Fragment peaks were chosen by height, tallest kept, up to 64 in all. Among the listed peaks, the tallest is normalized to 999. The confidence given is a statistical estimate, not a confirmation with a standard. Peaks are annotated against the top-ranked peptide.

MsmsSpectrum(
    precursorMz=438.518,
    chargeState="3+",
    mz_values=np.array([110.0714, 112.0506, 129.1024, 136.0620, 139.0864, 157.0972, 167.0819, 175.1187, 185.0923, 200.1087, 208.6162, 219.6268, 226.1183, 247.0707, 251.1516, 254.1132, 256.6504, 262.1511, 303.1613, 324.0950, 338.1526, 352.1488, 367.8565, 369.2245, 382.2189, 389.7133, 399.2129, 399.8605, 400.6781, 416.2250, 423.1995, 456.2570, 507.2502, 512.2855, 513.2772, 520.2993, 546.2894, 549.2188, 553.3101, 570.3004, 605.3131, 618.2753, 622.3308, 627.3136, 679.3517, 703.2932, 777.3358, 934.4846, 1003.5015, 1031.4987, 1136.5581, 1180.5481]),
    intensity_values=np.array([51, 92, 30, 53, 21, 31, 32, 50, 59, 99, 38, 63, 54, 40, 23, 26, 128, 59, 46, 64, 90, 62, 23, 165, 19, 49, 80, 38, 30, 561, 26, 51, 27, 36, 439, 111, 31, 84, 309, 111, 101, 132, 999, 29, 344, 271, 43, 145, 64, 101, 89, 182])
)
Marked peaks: y1 (175.1187), y2 (262.1511), y4 (416.2250), y4^2+ (208.6162), y5 (513.2772), y6 (570.3004), b4-H3PO4 (382.2189), b5-H3PO4 (549.2188), b7-H3PO4 (703.2932), b7-H3PO4^2+ (352.1488), b8-H3PO4^2+ (400.6781)
Best candidate: GRS(ph)VS(ph)PGPPGSR, probability 99%
Modified residues: phosphorylation on S3 and phosphorylation on S5
Chemical formula: C47H82N18O22P2
Intensity explained: 29%
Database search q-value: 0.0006
Precursor neutral mass: 1312.532 Da

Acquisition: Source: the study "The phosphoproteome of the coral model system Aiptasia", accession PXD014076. Sample from Exaiptasia diaphana. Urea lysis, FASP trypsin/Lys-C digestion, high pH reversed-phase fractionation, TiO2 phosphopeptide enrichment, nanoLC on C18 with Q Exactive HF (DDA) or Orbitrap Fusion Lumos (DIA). Sample details: material: whole anemones; extract: TiO2 phosphopeptide enrichment after high pH fractionation. Proteolysis was carried out with trypsin. Processing: isotope clusters collapsed and converted to charge 1; other peaks left as measured.